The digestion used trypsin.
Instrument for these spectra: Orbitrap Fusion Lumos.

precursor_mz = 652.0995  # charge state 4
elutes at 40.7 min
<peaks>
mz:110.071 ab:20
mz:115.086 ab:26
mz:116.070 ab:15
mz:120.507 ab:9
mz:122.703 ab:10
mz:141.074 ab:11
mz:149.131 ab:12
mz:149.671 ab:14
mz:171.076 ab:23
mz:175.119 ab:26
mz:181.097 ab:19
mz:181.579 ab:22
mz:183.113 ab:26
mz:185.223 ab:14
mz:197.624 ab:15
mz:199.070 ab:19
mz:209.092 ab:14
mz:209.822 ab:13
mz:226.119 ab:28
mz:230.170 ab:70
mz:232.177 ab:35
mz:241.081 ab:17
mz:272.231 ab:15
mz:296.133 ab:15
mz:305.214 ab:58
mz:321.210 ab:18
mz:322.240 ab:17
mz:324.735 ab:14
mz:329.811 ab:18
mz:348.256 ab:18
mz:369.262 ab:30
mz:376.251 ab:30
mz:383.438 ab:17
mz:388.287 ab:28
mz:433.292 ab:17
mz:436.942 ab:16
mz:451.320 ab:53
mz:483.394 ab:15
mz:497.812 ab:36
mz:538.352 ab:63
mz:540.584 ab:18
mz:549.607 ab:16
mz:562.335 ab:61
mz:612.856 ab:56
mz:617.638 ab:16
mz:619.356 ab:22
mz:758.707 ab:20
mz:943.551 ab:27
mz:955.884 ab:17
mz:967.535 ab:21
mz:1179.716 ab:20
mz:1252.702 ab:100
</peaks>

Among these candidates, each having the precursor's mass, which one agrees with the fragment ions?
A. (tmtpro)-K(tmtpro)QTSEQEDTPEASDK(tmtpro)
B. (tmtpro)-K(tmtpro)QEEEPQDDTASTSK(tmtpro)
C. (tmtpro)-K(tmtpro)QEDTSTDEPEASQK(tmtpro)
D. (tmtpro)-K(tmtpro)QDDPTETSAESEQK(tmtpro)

Candidate B: (tmtpro)-K(tmtpro)QEEEPQDDTASTSK(tmtpro).

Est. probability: 99%
Ion assignments: cleaved tag (305.21), b1(2+) (369.26), b2(2+) (433.29), y1 (451.32), b3(2+) (497.81), y2 (538.35), b4(2+) (562.34), b5 (1252.70)